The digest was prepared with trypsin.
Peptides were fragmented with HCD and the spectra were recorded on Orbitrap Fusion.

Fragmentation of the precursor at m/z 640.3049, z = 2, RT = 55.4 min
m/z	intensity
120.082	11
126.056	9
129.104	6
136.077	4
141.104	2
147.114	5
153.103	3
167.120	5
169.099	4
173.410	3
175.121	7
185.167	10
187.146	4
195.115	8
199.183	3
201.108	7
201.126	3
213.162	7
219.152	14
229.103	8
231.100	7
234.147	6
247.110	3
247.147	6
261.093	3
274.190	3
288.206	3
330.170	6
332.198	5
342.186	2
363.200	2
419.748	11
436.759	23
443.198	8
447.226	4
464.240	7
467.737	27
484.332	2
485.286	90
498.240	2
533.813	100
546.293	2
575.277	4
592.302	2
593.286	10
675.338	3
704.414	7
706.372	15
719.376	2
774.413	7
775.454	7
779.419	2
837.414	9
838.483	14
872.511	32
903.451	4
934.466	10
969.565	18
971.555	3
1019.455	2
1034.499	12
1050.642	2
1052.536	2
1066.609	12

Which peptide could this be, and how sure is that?
[-17.0265]-QYAPMIETESK
How sure: 99%
Competing matches: none close

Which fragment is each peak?
y1-H2O 129.104, Imm-Y 136.077, y1 147.114, y2 234.147, a2 247.110, b4 443.198, y4 464.240, y8²⁺ 467.737, y5-H2O 575.277, y5 593.286, y6 706.372, y7 837.414, y8 934.466
Probable second peptide in the scan: VLPPPAGYVPIR/2 at m/z 639.89, with y1 175.121, b2 213.162, y2 288.206, y4 484.332, y6 704.414, y7 775.454, y8 872.511, y9 969.565